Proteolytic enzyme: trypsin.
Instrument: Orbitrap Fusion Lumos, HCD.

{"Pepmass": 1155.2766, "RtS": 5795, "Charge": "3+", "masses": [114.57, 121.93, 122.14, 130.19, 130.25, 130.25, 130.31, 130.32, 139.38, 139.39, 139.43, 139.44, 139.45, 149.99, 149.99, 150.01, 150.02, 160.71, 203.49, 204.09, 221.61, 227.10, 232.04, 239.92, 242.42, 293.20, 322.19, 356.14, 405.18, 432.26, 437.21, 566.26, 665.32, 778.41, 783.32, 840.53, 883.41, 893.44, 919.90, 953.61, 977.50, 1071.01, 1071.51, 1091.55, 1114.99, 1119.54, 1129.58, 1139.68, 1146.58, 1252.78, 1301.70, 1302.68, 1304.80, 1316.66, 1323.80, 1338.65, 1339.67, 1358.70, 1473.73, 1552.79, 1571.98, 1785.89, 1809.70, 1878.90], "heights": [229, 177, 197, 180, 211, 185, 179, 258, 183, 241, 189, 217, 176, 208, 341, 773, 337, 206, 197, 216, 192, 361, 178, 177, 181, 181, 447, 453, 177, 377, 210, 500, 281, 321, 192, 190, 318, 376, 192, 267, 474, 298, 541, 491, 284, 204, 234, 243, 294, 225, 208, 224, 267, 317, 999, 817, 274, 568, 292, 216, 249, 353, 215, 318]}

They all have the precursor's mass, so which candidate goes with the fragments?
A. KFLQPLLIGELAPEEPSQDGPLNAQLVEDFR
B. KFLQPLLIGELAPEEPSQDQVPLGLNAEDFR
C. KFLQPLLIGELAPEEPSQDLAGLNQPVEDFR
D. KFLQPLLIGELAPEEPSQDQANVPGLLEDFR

Answer: A
Totals of matched b and y ions: 17 for A, 13 for B, 14 for C and 13 for D.

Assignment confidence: 99%
Ion assignments: 322.19 y2 | 356.14 int(PEE) | 437.21 y3 | 566.26 y4 | 665.32 y5 | 778.41 y6 | 840.53 b7 | 893.44 y16++ | 953.61 b8 | 977.50 y8 | 1071.01 y19++ | 1071.51 y19++ isotope | 1091.55 y9 | 1139.68 b10 | 1252.78 b11 | 1323.80 b12 | 1358.70 y12 | 1473.73 y13 | 1785.89 y16